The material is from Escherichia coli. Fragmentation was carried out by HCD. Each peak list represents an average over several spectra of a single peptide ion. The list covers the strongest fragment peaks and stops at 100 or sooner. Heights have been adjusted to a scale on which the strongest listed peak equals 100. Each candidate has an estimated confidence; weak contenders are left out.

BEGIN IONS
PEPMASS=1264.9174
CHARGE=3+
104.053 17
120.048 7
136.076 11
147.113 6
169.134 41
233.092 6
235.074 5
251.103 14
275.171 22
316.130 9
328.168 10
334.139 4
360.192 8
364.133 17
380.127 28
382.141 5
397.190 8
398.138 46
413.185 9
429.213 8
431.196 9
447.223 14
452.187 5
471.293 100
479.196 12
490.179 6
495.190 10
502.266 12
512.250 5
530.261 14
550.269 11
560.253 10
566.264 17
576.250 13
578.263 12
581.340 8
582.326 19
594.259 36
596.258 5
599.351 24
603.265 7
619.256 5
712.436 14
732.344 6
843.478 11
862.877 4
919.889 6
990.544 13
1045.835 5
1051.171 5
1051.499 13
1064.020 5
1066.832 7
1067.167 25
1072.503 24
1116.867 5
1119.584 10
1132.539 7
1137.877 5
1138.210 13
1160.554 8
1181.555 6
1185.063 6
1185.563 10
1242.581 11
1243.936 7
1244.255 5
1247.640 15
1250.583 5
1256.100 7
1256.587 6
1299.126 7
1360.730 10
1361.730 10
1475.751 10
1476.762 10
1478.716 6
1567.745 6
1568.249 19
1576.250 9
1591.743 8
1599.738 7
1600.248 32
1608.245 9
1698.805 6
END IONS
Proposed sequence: YSM(ox)PVPMM(ox)NIINGGEHADNN(deam)VDIQEFMIQPVGAK
Reliability: 30%
Could also be: YSM(ox)PVPM(ox)MNIIN(deam)GGEHADNNVDIQEFMIQPVGAK (confidence 25%); YSM(ox)PVPM(ox)MNIINGGEHADNN(deam)VDIQEFMIQPVGAK (confidence 20%); YSM(ox)PVPM(ox)MNIINGGEHADN(deam)NVDIQEFMIQPVGAK (confidence 20%)
The doubt is over which residue is modified.
Taxon: Escherichia coli
Fragment ions (first sequence): 147.11 y1; 275.17 y3; 471.29 y5; 599.35 y6; 712.44 y7; 843.48 y8; 990.54 y9; 1119.58 y10; 1247.64 y11; 1360.73 y12; 1475.75 y13; 1064.02 y19++; 1185.56 y22++; 1242.58 y23++; 1299.13 y24++; 1600.25 y29++; 1132.54 y31+++; 1181.56 y32+++; 251.10 b2; 398.14 b3; 495.19 b4; 594.26 b5; 582.33 y6-NH3; 1568.25 y29-CH4SO++; 1591.74 y29-NH3++; 233.09 b2-H2O; 334.14 b3-CH4SO; 380.13 b3-H2O; 431.20 b4-CH4SO; 530.26 b5-CH4SO; 576.25 b5-H2O; 566.26 a5; 235.07 internal SM(ox); 328.17 internal VPM; 490.18 internal PMM(ox)N; 603.27 internal PMM(ox)NI; 104.05 immonium M; 136.08 immonium Y; 1361.73 y12 iso1; 1476.76 y13 iso1